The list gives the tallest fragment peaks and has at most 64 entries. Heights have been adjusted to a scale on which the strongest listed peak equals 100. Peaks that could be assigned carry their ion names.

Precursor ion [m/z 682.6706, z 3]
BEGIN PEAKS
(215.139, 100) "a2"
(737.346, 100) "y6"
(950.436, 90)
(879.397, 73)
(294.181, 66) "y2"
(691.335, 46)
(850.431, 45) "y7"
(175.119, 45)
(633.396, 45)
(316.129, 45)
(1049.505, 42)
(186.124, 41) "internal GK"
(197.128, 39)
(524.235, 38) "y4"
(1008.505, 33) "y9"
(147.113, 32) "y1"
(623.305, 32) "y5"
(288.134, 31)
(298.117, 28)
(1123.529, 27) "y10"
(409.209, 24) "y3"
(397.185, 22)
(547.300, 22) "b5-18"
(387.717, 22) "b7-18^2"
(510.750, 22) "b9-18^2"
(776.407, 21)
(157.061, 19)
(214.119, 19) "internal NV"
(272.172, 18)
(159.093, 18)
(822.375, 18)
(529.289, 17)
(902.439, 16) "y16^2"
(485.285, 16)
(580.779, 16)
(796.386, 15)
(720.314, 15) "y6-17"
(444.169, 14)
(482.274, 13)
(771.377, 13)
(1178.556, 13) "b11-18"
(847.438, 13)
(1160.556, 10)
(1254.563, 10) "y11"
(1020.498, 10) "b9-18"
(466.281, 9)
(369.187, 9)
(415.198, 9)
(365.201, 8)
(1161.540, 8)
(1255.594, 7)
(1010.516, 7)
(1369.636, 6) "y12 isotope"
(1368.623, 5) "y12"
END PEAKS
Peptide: EIGKHINMDGTINVDDFK
Confidence: 0.99
Not ruled out: -
Modifications: none
Elemental formula: C88H140N24O30S
Calculated monoisotopic mass: 2044.9888 Da
Error: +0.6 ppm
Bonds covered: 12 of 17
Taxon: Mus musculus
Neutral mass: 2044.990 Da

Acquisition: organism=Mus musculus. Experimental condition: material: nuclear extract; extract: GFP-trap immunoprecipitate. The protease here was trypsin. Instrument = Q Exactive HF-X; fragmentation = HCD.